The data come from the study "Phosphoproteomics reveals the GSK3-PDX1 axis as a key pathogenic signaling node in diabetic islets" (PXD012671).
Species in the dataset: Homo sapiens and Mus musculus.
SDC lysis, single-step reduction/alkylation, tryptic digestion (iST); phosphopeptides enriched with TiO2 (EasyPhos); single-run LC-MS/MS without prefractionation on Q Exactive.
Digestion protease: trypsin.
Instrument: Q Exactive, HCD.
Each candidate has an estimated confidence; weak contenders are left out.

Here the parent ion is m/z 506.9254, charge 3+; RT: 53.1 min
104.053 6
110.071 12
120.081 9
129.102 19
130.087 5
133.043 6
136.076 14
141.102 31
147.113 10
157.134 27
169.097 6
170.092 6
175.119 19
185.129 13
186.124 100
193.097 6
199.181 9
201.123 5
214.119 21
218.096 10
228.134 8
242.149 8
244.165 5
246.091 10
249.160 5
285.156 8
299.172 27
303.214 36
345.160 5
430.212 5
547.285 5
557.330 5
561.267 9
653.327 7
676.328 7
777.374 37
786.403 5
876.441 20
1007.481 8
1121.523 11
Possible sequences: {"[Carbamidomethyl]-GVAINMVTEEDKR": 0.65}
Neutral mass: 1517.754 Da
Assignments: {"immonium M": 104.053, "internal AI-CO": 157.134, "y_1": 175.119, "internal AI": 185.129, "a_2": 186.124, "internal VT": 201.123, "b_2": 214.119, "internal NM-CO": 218.096, "internal IN": 228.134, "internal NM": 246.091, "b_3": 285.156, "internal AIN": 299.172, "y_2": 303.214, "internal NMV": 345.160, "y_7-NH3²⁺": 430.212, "y_4": 547.285, "y_9²⁺": 561.267, "y_11²⁺": 653.327, "y_5": 676.328, "y_6": 777.374, "y_7": 876.441, "y_8": 1007.481, "y_9": 1121.523}